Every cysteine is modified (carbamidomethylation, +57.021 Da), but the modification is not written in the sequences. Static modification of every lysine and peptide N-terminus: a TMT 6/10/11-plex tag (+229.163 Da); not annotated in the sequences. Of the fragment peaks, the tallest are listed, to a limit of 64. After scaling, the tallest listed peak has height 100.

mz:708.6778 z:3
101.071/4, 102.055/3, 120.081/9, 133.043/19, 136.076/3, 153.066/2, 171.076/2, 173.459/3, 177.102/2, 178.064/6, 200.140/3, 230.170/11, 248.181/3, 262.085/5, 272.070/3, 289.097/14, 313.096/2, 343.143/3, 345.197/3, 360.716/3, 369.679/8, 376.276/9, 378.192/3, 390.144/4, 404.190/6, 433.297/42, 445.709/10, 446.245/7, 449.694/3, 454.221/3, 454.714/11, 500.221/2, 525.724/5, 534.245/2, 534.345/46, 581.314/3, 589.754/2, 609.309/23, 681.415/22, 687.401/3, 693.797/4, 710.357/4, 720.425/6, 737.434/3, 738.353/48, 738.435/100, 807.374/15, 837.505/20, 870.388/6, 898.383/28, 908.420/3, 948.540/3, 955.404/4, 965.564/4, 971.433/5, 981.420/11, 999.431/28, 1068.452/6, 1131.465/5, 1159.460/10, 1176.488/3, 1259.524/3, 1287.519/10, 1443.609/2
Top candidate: DTYECTCQVGFTGK
Probability: 0.99
Elemental formula: C85[13C]8H144N20[15N]2O30S2
Mass error: +2.2 ppm
Bond coverage: 13 of 13
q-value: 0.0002
Measured neutral mass: 2123.012 Da
Residues the ladder does not order: none
Annotation:
738.435	y5
738.353	b4
534.345	y3
433.297	y2
898.383	b5
999.431	b6
609.309	b3
681.415	y4
837.505	y6
133.043	imm C(cam)
289.097	internal CQ
981.420	b6-H2O
230.170	intact tag
1159.460	b7
1287.519	b8
120.081	imm F
376.276	y1
446.245	b2
870.388	a5
720.425	y5-H2O
262.085	internal CT
971.433	a6
1131.465	a7
710.357	a4
390.144	internal TCQ
101.071	imm Q
965.564	y7
948.540	y7-NH3
1259.524	a8
102.055	imm E
345.197	b1
136.076	imm Y
581.314	a3
360.716	y5-H2O++
1443.609	b10

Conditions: Source species: Homo sapiens. Proteolytic enzyme: trypsin. Measured on Orbitrap Fusion (HCD).